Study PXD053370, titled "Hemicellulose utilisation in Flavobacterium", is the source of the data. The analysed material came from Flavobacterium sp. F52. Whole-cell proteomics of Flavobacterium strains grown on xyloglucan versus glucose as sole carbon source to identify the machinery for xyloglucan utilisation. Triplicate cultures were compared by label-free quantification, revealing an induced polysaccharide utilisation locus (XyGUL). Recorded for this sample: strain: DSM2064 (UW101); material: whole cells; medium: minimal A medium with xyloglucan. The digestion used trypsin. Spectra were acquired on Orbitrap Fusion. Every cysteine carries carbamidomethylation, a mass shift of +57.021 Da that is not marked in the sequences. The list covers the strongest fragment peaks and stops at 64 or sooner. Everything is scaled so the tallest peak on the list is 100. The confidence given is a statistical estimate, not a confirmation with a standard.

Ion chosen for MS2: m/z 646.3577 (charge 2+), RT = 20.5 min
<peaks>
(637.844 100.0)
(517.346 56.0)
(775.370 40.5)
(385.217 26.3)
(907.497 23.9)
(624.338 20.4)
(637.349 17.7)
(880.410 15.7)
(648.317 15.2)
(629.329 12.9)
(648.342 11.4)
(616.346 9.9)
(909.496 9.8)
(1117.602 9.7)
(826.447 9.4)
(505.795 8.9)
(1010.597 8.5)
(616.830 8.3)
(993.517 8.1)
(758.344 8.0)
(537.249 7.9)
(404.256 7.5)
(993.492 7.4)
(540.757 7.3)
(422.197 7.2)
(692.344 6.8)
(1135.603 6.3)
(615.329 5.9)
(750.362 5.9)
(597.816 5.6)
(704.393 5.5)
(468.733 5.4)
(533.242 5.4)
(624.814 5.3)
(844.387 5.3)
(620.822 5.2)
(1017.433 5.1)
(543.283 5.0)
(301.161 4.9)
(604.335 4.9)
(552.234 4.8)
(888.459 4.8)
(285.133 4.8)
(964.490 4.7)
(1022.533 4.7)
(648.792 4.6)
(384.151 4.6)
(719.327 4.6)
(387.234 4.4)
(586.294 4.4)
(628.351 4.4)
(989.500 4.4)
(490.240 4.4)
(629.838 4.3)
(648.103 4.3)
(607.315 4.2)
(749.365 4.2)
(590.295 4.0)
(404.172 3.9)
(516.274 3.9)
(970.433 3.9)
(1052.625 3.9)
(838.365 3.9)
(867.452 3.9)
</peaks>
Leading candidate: RIDAFGDITKR 99%
Modified residues: none
Calculated monoisotopic mass: 1290.7044 Da
Precursor error: -2.8 ppm
Intensity explained: 49%
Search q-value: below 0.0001
Order not fixed by the main ion series: A4-D7
Marked peaks: b3+ at 385.217 | y3-NH3+ at 387.234 | y3+ at 404.256 | y4+ at 517.346 | b5-NH3+ at 586.294 | prec-H2O++ at 637.349 | prec-NH3++ at 637.844 | b7-NH3+ at 758.344 | b7+ at 775.370 | b8+ at 888.459 | y8+ at 907.497 | b9+ at 989.500 | y9+ at 1022.533 | b10+ at 1117.602 | y10+ at 1135.603